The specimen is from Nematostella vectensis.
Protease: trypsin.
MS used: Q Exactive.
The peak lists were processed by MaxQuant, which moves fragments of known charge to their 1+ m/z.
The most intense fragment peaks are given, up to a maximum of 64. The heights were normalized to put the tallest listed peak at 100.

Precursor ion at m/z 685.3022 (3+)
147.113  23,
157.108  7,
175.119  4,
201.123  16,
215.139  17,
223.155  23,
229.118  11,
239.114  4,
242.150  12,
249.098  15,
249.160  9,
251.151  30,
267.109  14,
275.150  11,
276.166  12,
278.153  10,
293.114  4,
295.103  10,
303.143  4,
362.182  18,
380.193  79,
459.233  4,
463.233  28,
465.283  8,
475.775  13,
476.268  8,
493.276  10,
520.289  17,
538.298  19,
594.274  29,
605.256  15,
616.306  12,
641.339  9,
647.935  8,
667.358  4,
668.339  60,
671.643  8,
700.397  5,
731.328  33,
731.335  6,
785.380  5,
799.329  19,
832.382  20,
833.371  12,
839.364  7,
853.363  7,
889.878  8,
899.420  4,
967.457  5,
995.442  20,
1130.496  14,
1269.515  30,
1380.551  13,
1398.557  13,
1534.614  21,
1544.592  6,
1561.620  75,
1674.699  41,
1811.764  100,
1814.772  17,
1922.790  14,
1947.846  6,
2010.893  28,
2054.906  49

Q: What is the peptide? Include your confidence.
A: {"IEHLYENC[Carbamidomethyl]YTHMGGAMK": "99%"}

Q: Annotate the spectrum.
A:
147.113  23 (y1),
157.108  7 (n/a),
175.119  4 (n/a),
201.123  16 (n/a),
215.139  17 (a2),
223.155  23 (internal-HL-CO),
229.118  11 (n/a),
239.114  4 (internal-TH),
242.150  12 (n/a),
249.098  15 (internal-EH-H2O),
249.160  9 (n/a),
251.151  30 (internal-HL),
267.109  14 (internal-EH),
275.150  11 (n/a),
276.166  12 (n/a),
278.153  10 (y2),
293.114  4 (internal-YE),
295.103  10 (n/a),
303.143  4 (n/a),
362.182  18 (b3-H2O),
380.193  79 (b3),
459.233  4 (n/a),
463.233  28 (y5),
465.283  8 (a4),
475.775  13 (n/a),
476.268  8 (n/a),
493.276  10 (b4),
520.289  17 (n/a),
538.298  19 (n/a),
594.274  29 (y6),
605.256  15 (n/a),
616.306  12 (n/a),
641.339  9 (n/a),
647.935  8 (n/a),
667.358  4 (n/a),
668.339  60 (n/a),
671.643  8 (n/a),
700.397  5 (n/a),
731.328  33 (n/a),
731.335  6 (y7),
785.380  5 (b6),
799.329  19 (n/a),
832.382  20 (y8),
833.371  12 (n/a),
839.364  7 (n/a),
853.363  7 (b14++),
889.878  8 (n/a),
899.420  4 (b7),
967.457  5 (n/a),
995.442  20 (y9),
1130.496  14 (n/a),
1269.515  30 (y11),
1380.551  13 (y12-H2O),
1398.557  13 (y12),
1534.614  21 (n/a),
1544.592  6 (y13-NH3),
1561.620  75 (y13),
1674.699  41 (y14),
1811.764  100 (y15),
1814.772  17 (n/a),
1922.790  14 (y16-H2O),
1947.846  6 (n/a),
2010.893  28 (n/a),
2054.906  49 (n/a)

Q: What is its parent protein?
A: GDP-mannose 4,6-dehydratase (NEMVEDRAFT_v1g248392, A7T0R9), residues 51 to 67.

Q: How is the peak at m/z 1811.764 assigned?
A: At m/z 1811.764: y15, corresponding to the last 15 residues (HLYENCYTHMGGAMK), charge 1+.